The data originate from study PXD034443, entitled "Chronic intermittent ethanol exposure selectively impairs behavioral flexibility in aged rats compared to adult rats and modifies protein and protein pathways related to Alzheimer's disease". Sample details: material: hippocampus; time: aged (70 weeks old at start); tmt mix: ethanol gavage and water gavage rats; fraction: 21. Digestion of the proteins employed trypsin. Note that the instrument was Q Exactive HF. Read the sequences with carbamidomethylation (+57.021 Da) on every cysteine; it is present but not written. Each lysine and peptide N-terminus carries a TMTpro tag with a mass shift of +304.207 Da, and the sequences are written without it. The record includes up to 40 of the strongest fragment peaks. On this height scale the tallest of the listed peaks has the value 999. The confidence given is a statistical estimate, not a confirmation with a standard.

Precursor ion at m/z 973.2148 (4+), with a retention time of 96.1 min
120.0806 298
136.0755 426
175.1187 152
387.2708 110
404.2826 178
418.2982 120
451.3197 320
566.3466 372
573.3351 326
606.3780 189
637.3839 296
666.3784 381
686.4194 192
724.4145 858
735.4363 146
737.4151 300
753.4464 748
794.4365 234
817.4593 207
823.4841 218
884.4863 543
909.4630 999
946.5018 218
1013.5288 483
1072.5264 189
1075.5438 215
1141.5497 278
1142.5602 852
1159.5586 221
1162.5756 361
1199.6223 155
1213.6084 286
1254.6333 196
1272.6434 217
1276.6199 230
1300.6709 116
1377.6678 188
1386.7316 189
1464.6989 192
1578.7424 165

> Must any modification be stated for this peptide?
None to report.

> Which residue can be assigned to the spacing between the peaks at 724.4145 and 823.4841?
Gap 99.0696: valine (V), residue mass 99.0684.

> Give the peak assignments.
  451.32 y1
  566.35 y2
  637.38 y3
  724.41 y4
  823.48 y5
  1199.62 y9
  1300.67 y10
  404.28 b1
  666.38 b3
  737.42 b4
  794.44 b5
  909.46 b6
  1072.53 b7
  1159.56 b8
  1272.64 b9
  1141.55 b8-H2O
  1254.63 b9-H2O
  120.08 immonium F
  136.08 immonium Y

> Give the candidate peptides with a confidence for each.
VFDAGDYSLLCSGPSEDGQTWTGGDFVSADK
Confidence: 99%

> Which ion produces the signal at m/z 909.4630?
The peak at m/z 909.4630 is assigned to b6, which represents the first 6 residues (VFDAGD), charge 1+.